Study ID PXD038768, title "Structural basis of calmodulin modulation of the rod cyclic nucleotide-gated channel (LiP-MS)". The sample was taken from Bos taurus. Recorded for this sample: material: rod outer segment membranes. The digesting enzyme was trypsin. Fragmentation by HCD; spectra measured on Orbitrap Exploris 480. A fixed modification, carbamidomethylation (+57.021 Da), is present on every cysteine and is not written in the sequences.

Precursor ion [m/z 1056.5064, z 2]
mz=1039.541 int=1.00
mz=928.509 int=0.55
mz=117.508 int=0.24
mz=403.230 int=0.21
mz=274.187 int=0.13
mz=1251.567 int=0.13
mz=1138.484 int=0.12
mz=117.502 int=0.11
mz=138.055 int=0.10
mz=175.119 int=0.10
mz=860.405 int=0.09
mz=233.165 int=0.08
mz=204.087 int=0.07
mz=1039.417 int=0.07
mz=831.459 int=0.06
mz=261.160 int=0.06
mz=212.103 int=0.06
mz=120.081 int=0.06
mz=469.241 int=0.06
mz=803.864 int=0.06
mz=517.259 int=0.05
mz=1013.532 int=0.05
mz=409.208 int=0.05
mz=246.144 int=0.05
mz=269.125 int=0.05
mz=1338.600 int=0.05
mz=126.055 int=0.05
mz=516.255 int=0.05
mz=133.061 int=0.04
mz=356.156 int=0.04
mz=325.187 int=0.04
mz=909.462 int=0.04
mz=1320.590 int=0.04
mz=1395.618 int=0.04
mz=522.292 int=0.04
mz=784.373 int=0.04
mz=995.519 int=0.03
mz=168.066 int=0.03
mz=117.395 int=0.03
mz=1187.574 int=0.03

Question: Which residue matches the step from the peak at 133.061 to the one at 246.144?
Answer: Spacing 113.083 -> leucine or isoleucine (L/I), residue mass 113.084.

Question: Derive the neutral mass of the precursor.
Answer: 2110.998 Da; that is (m/z − 1.00728) times 2.

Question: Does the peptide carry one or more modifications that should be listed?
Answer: The answer is yes: oxidation on M5.

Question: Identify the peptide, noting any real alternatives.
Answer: {"VDDEM[+15.9949]PQHAVLSGPNLFIN": "98%"}

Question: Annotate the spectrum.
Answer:
120.08: imm F
133.06: y1
246.14: y2
803.86: b15^2
860.41: b16^2
1039.42: b9
1138.48: b10
1187.57: b11-CH4SO
1251.57: b11
1320.59: b12-H2O
1338.60: b12
1395.62: b13